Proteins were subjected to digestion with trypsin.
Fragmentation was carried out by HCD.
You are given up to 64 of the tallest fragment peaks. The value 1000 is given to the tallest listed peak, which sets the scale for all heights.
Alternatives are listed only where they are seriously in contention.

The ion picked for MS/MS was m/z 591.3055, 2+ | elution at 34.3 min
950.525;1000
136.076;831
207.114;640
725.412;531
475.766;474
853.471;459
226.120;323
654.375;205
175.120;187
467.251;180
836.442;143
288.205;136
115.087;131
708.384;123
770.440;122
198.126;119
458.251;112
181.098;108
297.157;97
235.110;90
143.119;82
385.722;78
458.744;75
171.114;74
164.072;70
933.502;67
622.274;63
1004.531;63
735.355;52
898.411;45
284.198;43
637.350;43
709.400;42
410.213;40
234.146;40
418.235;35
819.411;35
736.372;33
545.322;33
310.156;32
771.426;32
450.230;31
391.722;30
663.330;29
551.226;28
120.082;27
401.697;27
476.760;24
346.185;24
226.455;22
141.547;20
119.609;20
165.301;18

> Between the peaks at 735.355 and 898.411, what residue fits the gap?
The separation is 163.056, consistent with tyrosine (Y) at residue mass 163.063.

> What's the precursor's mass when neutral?
1180.596 Da, which is the difference m/z − 1.00728 multiplied by 2.

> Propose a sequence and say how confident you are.
AVLYLASDDSK 0.98

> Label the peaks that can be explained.
imm. Y = 136.076, a2 = 143.119, b2 = 171.114, y6 = 622.274, y7 = 735.355, y8 = 898.411, b3 = 284.198, y2 = 234.146, y5 = 551.226

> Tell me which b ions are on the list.
b2 and b3.